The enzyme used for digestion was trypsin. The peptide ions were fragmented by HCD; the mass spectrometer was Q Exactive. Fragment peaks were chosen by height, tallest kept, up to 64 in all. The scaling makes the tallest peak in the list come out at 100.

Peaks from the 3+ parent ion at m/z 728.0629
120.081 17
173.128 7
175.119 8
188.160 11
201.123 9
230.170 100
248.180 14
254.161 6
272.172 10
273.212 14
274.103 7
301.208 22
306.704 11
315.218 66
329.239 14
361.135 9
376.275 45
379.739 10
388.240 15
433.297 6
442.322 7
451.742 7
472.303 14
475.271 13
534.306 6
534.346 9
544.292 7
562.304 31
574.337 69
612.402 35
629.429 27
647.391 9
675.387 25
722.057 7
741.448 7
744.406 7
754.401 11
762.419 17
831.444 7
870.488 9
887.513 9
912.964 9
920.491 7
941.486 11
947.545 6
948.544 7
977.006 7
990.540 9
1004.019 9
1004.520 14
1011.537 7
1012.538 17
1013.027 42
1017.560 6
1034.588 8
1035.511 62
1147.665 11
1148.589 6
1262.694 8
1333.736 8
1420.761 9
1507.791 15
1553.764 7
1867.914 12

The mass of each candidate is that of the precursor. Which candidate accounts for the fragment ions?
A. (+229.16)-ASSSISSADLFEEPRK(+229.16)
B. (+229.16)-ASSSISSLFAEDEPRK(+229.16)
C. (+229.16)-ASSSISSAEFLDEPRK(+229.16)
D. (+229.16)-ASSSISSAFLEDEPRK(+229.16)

The answer is A. Matches among the b and y ions: 24 for A, 16 for B, 18 for C and 18 for D.

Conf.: 99%
Ion assignments:
ion	m/z
imm F	120.081
internal SI-CO	173.128
internal SI	201.123
tag ion	230.170
internal PR	254.161
a_1	273.212
internal SAD	274.103
b_1	301.208
y_3-NH3²⁺	306.704
y_3²⁺	315.218
internal SSAD	361.135
y_1	376.275
y_4²⁺	379.739
b_2	388.240
b_3	475.271
a_4	534.306
b_4-H2O	544.292
b_4	562.304
y_7²⁺	574.337
y_3-NH3	612.402
y_3	629.429
a_5	647.391
b_5	675.387
parent-H2O³⁺	722.057
y_4-NH3	741.448
b_6-H2O	744.406
y_11²⁺	754.401
b_6	762.419
b_7-H2O	831.444
y_5-NH3	870.488
y_5	887.513
b_8	920.491
y_15²⁺	941.486
y_6-NH3	1017.560
y_6	1034.588
b_9	1035.511
y_7	1147.665
b_10	1148.589
y_8	1262.694
y_9	1333.736
y_10	1420.761
y_11	1507.791
b_13	1553.764